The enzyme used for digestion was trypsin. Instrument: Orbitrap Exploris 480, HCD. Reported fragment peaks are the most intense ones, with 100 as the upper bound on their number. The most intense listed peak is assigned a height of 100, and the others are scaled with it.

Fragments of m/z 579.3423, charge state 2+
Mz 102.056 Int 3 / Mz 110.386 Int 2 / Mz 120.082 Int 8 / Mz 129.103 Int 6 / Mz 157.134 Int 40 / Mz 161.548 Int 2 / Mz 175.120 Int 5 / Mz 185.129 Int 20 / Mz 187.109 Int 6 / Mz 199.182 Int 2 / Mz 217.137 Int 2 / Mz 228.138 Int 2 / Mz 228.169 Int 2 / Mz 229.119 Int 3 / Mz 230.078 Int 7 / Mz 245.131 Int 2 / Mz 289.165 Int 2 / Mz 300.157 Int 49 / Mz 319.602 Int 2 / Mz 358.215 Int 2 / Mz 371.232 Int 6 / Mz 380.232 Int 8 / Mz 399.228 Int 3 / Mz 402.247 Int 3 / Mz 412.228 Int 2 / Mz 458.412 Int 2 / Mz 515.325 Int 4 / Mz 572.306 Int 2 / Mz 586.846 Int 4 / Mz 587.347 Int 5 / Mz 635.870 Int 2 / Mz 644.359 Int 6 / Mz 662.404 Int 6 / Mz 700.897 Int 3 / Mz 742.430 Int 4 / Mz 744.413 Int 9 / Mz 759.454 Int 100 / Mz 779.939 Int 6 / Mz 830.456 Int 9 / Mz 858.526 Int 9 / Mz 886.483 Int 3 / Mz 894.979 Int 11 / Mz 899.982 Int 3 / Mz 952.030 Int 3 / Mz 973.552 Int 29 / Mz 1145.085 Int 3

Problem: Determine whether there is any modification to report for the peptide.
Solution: No, nothing to report.

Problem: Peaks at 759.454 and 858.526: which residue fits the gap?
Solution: The residue mass of valine (V) is 99.068, which matches the gap of 99.072.

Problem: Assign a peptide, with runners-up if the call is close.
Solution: AIDVPFLLNR
Estimated probability: 99%

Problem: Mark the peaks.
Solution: 175.120 is y1; 289.165 is y2; 402.247 is y3; 515.325 is y4; 662.404 is y5; 759.454 is y6; 380.232 is y6²⁺; 858.526 is y7; 973.552 is y8; 185.129 is b2; 300.157 is b3; 399.228 is b4; 742.430 is y6-NH3; 157.134 is a2; 371.232 is a4; 217.137 is internal PF-CO; 228.138 is internal LN; 229.119 is internal ID; 245.131 is internal PF; 358.215 is internal PFL; 120.082 is imm F

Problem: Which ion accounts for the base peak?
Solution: The ion y6 gives the peak at m/z 759.454; it corresponds to the last 6 residues (PFLLNR), charge 1+.

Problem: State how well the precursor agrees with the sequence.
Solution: theoretical_mz=579.3375; error=+8.3 ppm.

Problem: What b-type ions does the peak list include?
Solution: b2, b3 and b4.